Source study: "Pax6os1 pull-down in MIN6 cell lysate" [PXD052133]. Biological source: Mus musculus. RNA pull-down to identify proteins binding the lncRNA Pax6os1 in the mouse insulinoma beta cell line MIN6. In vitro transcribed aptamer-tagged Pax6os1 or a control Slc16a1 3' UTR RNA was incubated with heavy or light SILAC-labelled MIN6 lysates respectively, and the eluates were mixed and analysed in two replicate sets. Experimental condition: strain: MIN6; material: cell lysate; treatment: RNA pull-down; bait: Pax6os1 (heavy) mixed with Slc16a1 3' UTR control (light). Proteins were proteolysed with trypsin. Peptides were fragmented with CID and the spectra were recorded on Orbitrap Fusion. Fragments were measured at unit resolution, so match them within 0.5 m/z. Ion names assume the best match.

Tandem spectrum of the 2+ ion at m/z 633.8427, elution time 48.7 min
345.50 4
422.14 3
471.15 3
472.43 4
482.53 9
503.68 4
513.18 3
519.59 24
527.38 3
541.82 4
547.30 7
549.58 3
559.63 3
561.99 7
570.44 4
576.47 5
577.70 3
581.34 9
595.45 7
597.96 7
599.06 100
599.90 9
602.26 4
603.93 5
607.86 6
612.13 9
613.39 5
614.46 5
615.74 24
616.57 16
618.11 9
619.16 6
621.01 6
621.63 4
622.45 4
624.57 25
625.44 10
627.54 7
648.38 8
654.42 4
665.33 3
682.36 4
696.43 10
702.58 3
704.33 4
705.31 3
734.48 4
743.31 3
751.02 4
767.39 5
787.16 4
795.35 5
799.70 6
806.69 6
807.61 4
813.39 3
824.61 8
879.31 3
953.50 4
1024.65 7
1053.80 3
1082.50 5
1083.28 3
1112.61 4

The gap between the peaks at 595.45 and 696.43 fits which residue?
A gap of 100.98 fits threonine (T), residue mass 101.05.

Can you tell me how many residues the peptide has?
Length: 11 residues.

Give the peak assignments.
482.53 [y4+], 595.45 [y5+ +L], 696.43 [y6+ +T], 824.61 [y7+ +Q], 1024.65 [y9+ +AE], 1112.61 [b10+], 654.42 [b6-H2O+], 767.39 [b7-H2O+]

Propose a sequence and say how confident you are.
* ELAEQTLNNVK(+8.01): 0.99

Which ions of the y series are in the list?
y4, y5, y6, y7 and y9.

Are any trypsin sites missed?
Zero missed sites.

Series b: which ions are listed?
b10.